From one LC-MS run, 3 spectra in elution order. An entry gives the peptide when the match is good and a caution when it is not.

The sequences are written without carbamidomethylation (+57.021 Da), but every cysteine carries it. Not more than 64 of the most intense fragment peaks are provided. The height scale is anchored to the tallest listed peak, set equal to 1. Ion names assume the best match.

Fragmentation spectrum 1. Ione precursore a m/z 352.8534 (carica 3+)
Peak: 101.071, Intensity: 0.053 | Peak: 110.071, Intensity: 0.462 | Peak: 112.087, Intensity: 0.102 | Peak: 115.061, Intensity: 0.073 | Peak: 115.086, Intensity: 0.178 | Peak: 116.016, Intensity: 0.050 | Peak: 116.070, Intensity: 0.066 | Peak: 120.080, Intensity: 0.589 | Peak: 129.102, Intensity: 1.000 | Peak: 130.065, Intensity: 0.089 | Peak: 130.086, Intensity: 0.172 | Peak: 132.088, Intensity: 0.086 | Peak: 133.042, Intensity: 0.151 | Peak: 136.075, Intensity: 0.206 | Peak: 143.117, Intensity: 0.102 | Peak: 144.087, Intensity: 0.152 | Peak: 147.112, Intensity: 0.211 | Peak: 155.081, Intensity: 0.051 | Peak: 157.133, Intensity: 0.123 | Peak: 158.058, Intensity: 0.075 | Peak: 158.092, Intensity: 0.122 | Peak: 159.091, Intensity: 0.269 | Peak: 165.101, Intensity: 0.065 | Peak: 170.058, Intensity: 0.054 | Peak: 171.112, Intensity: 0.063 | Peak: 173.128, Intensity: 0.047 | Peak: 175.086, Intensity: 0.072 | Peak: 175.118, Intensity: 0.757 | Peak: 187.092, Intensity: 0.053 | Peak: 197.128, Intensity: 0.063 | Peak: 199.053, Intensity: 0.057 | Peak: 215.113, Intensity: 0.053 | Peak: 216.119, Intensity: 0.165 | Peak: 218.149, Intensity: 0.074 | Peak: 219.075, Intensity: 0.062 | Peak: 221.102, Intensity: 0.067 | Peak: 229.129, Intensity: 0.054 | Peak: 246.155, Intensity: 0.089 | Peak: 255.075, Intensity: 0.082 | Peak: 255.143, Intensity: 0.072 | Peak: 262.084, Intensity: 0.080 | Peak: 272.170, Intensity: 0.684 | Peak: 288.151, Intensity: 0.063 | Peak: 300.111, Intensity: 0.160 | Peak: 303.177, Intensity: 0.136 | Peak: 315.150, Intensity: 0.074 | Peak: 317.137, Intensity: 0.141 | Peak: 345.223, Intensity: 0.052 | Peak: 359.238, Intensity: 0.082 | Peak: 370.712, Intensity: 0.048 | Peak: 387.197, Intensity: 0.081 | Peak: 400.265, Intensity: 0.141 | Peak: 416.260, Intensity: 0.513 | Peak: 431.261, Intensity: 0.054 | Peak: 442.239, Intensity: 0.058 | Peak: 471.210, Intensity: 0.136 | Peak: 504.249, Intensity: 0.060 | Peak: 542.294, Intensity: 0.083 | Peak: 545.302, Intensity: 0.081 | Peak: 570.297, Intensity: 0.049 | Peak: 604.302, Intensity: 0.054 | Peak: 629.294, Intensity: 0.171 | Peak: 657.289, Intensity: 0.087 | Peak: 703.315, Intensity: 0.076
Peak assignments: 112.09: immonium R-17, 133.04: a1, 158.09: y1-17, 159.09: immonium W, 175.12: y1, 255.14: y2-17, 272.17: y2, 300.11: b2-17, 317.14: b2, 370.71: y6^2, 400.27: y3, 471.21: b4, 629.29: a5, 657.29: b5
Candidate: CRPGWKPR - firm

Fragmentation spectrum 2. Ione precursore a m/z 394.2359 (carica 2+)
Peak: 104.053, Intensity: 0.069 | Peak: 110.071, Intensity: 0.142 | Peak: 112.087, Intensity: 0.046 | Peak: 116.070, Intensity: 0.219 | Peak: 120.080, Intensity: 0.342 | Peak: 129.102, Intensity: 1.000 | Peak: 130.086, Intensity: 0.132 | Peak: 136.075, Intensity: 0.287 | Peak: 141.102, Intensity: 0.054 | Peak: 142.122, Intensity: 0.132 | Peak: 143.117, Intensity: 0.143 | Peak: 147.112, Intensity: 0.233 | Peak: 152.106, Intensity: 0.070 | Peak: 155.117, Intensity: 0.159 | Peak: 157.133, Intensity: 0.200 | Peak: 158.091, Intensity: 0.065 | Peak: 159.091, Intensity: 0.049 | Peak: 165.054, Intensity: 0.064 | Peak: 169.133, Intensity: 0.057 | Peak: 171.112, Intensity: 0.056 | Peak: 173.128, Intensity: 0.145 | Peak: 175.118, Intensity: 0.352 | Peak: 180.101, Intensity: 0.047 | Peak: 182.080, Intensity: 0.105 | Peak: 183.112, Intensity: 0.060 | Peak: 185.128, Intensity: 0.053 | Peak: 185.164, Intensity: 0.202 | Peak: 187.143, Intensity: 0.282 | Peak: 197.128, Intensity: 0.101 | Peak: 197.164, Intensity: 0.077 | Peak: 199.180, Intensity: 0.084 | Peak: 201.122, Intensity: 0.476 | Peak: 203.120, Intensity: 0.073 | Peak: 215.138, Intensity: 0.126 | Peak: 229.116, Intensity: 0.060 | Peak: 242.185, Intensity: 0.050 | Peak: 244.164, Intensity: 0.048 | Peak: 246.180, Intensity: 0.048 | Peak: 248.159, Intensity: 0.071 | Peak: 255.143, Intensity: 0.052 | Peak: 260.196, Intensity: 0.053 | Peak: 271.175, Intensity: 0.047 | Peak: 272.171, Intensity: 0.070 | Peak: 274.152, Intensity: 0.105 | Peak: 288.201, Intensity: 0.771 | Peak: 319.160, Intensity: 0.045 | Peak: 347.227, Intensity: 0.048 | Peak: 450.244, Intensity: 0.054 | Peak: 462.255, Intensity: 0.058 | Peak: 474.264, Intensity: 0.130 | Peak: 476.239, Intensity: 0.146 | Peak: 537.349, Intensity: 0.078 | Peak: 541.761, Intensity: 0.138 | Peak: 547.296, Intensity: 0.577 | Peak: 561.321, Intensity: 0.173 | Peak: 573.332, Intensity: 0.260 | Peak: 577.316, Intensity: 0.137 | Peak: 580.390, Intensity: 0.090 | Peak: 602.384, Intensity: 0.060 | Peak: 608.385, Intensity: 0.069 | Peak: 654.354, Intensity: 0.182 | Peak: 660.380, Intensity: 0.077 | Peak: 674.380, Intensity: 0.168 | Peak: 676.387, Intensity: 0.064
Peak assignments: 112.09: immonium R-17, 158.09: y1-17, 175.12: y1, 187.14: a2, 197.13: b2-18, 215.14: b2, 271.18: y2-17, 288.20: y2, 474.26: y4, 573.33: y5, 674.38: y6
Candidate: LTVADIR - good

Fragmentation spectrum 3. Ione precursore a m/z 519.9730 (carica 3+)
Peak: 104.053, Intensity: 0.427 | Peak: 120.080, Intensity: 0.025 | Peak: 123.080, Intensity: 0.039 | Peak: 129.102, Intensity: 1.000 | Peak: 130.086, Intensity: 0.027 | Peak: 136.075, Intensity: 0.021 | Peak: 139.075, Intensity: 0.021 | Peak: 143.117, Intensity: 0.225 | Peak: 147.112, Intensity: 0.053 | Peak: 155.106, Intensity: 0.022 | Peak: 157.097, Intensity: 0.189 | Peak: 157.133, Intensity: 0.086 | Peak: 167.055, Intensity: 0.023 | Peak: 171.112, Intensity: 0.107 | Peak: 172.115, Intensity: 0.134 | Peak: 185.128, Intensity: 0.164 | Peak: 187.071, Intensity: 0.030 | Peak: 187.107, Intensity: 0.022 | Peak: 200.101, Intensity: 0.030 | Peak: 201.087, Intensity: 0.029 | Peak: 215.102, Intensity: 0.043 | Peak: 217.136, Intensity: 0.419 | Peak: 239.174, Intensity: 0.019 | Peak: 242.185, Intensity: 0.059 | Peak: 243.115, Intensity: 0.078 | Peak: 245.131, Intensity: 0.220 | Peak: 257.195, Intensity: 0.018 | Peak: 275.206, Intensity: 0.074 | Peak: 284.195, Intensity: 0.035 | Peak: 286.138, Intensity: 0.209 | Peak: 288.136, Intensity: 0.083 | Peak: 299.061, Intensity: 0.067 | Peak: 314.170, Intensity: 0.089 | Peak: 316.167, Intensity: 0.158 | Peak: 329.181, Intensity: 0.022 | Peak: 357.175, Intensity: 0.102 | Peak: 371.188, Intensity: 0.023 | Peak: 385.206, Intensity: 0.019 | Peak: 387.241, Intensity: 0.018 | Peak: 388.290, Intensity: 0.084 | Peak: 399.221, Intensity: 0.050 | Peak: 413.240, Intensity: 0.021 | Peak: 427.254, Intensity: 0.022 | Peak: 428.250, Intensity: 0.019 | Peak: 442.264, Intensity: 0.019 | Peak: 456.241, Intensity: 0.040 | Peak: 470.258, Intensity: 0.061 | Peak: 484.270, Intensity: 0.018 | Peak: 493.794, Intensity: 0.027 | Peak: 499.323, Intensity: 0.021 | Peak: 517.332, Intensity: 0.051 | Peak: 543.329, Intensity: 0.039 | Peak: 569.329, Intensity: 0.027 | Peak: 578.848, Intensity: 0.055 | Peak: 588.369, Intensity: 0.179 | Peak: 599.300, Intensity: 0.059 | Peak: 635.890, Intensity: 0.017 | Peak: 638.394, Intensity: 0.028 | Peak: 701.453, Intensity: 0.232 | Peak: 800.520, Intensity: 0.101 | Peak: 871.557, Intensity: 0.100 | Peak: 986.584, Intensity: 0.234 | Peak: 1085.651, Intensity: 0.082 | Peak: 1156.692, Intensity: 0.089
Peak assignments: -
Candidate: unassigned

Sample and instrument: Species in the dataset: Mycobacterium tuberculosis and Homo sapiens. Sample details: extract: FASP tryptic digest. Digestion: trypsin. Tandem mass spectra were obtained on Q Exactive by means of HCD fragmentation.